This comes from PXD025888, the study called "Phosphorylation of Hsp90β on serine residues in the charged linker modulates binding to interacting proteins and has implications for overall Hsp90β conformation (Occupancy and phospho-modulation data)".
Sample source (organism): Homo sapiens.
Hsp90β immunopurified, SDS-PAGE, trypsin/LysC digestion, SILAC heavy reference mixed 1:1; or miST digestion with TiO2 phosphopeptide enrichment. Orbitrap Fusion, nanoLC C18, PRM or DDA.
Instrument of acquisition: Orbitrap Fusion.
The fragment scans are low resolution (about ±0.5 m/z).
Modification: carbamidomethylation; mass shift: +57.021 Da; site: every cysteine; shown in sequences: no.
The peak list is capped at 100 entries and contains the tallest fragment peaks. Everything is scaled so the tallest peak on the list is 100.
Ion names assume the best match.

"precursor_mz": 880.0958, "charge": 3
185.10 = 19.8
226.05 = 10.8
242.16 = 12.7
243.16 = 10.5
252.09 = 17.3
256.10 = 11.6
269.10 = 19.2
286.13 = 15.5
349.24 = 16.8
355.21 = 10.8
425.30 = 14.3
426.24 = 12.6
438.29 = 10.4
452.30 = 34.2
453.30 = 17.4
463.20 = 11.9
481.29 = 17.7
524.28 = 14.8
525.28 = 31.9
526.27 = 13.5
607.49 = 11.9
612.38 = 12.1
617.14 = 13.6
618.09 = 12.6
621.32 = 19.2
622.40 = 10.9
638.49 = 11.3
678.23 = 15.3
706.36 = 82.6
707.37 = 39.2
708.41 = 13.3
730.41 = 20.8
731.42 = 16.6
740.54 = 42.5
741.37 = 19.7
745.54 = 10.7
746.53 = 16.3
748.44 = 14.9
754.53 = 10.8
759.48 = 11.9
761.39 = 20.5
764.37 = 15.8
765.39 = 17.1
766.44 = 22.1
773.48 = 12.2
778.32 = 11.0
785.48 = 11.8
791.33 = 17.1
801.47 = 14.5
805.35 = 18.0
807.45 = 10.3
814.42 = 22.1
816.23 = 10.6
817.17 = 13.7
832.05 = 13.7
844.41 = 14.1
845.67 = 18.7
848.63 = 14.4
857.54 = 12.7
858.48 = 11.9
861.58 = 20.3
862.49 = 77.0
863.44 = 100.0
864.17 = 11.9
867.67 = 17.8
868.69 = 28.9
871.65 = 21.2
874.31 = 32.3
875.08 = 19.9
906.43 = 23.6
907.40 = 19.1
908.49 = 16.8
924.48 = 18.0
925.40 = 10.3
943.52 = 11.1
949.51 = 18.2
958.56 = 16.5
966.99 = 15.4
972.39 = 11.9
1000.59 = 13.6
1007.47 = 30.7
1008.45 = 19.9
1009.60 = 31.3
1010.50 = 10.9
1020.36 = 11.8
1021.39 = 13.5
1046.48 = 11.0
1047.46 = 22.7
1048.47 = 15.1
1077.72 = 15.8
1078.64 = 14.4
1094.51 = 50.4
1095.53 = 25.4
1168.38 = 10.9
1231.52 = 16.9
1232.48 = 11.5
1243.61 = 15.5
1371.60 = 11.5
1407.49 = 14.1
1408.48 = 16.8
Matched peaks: y1 = 185.10, y2 = 256.10, y4 = 481.29, y6 = 706.36, y7 = 805.35, y8 = 906.43, y9 = 1007.47, y10 = 1094.51, y11 = 1231.52, y13^2 = 766.44, y17^2 = 924.48, y19^2 = 1009.60, b3 = 269.10, b7 = 678.23, b8 = 791.33, b11 = 1020.36, b14 = 1407.49, b16^2 = 816.23, b19^2 = 966.99, y4-H2O = 463.20, b3-NH3 = 252.09, b16-H2O^2 = 807.45, parent-H2O^3 = 874.31, y6+i = 707.37, y9+i = 1008.45, y10+i = 1095.53, y11+i = 1232.48
Best candidate: GPNQSHGIGTASWNHSTTVPQPQAR(+10)
Confidence: 99%
Error: -0.6 ppm | Matched intensity: 32% | Bond coverage: 15 of 24 | Source protein: Homeobox and leucine zipper protein Homez (HOMEZ, Q8IX15) | Protein positions: 236-260 | Precursor neutral mass: 2637.266 Da